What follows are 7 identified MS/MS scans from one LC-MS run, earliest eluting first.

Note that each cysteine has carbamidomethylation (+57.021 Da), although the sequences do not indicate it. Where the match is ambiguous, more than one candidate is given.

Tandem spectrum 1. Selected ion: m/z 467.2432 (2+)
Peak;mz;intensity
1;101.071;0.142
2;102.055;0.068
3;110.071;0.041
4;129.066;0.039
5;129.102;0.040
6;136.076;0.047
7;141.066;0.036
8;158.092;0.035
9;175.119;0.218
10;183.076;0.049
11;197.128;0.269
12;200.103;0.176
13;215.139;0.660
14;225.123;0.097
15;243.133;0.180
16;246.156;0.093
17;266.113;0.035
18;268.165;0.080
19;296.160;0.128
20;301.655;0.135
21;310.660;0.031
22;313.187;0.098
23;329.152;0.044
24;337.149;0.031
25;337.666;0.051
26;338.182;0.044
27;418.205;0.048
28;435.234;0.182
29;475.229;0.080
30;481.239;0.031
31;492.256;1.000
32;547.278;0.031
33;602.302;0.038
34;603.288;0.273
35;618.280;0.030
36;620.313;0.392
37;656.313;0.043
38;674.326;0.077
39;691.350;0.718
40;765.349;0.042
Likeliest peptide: ELAQGPYR
Conf.: firm
Other candidates: n/a
Peak annotations: 492.256 -> y4; 691.350 -> y6; 215.139 -> a2; 620.313 -> y5; 603.288 -> y5-NH3; 175.119 -> y1; 435.234 -> y3; 243.133 -> b2; 200.103 -> int. AQ; 101.071 -> immonium Q; 296.160 -> b3-H2O; 313.187 -> int. LAQ; 225.123 -> b2-H2O; 475.229 -> y4-NH3; 674.326 -> y6-NH3; 102.055 -> a1; 337.666 -> y6-NH3²⁺; 418.205 -> y3-NH3; 136.076 -> immonium Y; 338.182 -> y2; 158.092 -> y1-NH3; 481.239 -> b5-H2O; 310.660 -> y5²⁺

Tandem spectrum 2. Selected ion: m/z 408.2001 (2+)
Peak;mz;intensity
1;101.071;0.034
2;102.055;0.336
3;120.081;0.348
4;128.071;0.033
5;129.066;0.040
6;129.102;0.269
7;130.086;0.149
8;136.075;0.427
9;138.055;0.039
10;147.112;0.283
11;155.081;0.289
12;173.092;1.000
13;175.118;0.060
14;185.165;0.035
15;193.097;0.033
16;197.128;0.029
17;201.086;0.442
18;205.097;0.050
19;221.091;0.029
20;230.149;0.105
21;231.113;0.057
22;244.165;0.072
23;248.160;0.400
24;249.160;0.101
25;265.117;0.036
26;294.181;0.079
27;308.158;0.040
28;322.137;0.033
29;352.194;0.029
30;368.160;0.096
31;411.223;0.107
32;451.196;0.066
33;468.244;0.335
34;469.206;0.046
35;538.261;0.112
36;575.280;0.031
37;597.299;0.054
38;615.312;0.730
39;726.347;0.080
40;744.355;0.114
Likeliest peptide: AEFGYTK
Conf.: firm
Other candidates: n/a
Peak annotations: 173.092 -> a2; 615.312 -> y5; 201.086 -> b2; 136.075 -> immonium Y; 248.160 -> y2; 120.081 -> immonium F; 102.055 -> immonium E; 468.244 -> y4; 147.112 -> y1; 129.102 -> y1-H2O; 130.086 -> y1-NH3; 744.355 -> y6; 411.223 -> y3; 230.149 -> y2-H2O; 368.160 -> int. FGY; 726.347 -> y6-H2O; 597.299 -> y5-H2O; 205.097 -> int. FG; 469.206 -> int. FGYT; 308.158 -> y5²⁺; 265.117 -> int. YT; 193.097 -> int. GY-CO; 322.137 -> int. GYT; 221.091 -> int. GY

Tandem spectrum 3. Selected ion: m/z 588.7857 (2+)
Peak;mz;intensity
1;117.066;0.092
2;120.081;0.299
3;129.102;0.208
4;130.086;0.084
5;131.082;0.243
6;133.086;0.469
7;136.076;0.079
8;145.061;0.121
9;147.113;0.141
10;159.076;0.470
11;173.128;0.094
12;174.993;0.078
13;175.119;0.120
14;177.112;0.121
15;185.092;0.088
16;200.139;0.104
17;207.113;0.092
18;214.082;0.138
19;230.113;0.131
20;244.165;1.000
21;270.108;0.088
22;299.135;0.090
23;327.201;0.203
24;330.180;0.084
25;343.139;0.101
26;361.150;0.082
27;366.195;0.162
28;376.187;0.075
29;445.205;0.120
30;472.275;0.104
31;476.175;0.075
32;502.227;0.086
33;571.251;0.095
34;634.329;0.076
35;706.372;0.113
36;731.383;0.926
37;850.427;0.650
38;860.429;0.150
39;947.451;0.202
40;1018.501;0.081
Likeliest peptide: SAASEPSFGPAR
Conf.: firm
Other candidates: n/a
Peak annotations: 731.383 -> y7; 159.076 -> b2; 120.081 -> immonium F; 131.082 -> a2; 947.451 -> y9; 366.195 -> y7²⁺; 860.429 -> y8; 230.113 -> b3; 175.119 -> y1; 299.135 -> b4-H2O; 1018.501 -> y10; 634.329 -> y6

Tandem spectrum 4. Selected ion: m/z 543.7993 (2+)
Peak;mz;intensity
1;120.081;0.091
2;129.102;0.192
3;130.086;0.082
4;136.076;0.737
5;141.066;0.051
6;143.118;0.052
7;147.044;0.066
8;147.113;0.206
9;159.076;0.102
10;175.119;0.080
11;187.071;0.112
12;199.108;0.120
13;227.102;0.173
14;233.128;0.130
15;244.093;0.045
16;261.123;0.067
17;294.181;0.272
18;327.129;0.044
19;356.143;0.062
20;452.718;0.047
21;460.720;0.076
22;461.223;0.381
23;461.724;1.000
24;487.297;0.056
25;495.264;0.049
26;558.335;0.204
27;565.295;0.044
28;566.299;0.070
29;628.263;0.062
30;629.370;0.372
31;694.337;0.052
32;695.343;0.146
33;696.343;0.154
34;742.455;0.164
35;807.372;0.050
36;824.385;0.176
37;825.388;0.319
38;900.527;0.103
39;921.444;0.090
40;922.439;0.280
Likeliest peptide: GEGTLAAQALR
Conf.: firm
Other candidates: n/a
Peak annotations: 629.370 -> y6; 558.335 -> y5; 742.455 -> y7; 187.071 -> b2; 900.527 -> y9; 159.076 -> a2; 175.119 -> y1; 487.297 -> y4; 244.093 -> b3; 327.129 -> b4-H2O

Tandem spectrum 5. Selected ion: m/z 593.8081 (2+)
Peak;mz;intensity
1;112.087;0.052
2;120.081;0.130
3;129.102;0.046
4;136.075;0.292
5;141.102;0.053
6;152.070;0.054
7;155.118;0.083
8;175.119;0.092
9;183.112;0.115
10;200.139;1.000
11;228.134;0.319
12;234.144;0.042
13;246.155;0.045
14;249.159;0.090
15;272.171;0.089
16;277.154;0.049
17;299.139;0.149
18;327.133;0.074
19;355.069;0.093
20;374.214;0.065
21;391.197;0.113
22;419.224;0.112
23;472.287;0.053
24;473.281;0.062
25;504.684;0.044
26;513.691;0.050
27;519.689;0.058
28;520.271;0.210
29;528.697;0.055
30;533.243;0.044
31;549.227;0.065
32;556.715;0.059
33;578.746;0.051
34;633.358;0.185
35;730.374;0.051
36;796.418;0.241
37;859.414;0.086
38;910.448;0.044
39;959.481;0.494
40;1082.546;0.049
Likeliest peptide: NIYYITGQSK
Conf.: firm
Other candidates: n/a
Peak annotations: 200.139 -> a2; 959.481 -> y8; 228.134 -> b2; 136.075 -> immonium Y; 796.418 -> y7; 520.271 -> y5; 633.358 -> y6; 299.139 -> int. YY-CO; 391.197 -> b3; 419.224 -> y4; 249.159 -> int. IY-CO; 327.133 -> int. YY; 277.154 -> int. IY; 129.102 -> y1-H2O; 234.144 -> y2

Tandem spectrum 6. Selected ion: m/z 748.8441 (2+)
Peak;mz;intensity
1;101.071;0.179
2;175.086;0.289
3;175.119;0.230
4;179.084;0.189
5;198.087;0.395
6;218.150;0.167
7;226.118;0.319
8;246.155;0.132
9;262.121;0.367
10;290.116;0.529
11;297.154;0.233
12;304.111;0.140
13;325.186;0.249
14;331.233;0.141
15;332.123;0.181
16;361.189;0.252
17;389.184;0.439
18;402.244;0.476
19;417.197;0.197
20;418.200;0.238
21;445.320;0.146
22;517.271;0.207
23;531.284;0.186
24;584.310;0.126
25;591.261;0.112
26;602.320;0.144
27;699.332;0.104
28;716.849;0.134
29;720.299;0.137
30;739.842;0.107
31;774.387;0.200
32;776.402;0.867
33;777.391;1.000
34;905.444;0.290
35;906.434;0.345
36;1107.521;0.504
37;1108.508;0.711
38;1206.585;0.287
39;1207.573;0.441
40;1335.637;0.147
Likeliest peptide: TSQDYQGGWLDAR
Conf.: good
Other candidates: n/a
Peak annotations: 361.189 -> y3; 175.119 -> y1; 774.387 -> y7; 101.071 -> immonium Q; 246.155 -> y2; 739.842 -> prec-H2O²⁺

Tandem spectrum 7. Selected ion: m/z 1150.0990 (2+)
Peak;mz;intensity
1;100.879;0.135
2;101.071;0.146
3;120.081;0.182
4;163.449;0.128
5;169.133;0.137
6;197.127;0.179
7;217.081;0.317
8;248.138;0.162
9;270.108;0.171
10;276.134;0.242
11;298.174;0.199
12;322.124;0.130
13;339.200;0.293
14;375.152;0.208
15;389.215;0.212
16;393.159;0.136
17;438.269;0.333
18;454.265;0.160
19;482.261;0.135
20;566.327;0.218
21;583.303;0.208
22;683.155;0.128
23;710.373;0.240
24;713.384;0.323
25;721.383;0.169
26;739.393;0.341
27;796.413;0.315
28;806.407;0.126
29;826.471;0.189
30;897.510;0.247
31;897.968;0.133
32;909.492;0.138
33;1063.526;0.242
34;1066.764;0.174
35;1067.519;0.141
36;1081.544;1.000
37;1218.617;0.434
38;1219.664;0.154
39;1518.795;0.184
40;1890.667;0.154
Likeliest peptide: GDLPVTGVENVPQLVQFIASES
Conf.: good
Other candidates: n/a
Peak annotations: 1081.544 -> b11; 1218.617 -> y11; 739.393 -> b8; 438.269 -> int. VPQL; 217.081 -> y2-H2O; 339.200 -> int. PQL; 276.134 -> int. QF; 1063.526 -> b11-H2O; 566.327 -> int. PQLVQ; 389.215 -> int. QFI; 583.303 -> b6; 375.152 -> y4-H2O; 298.174 -> int. PVT; 1518.795 -> b15; 120.081 -> immonium F; 197.127 -> int. PV; 721.383 -> b8-H2O; 248.138 -> int. QF-CO; 454.265 -> a5; 101.071 -> immonium Q; 169.133 -> int. PV-CO; 393.159 -> y4; 482.261 -> b5; 322.124 -> y3

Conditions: organism=Marchantia polymorpha. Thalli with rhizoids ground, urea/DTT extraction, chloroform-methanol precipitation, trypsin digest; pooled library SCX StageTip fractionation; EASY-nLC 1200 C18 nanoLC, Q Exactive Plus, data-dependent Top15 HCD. Sample conditions: run type: fraction series; material: thallus with rhizoids; pooled conditions: Tak-1, Tak-2, Mpfer-1, Mpmri-1; extract: strong cation exchange fractionation; fraction: SCX fraction 6. Proteins were subjected to digestion with trypsin. Run on Q Exactive Plus, fragmented with HCD.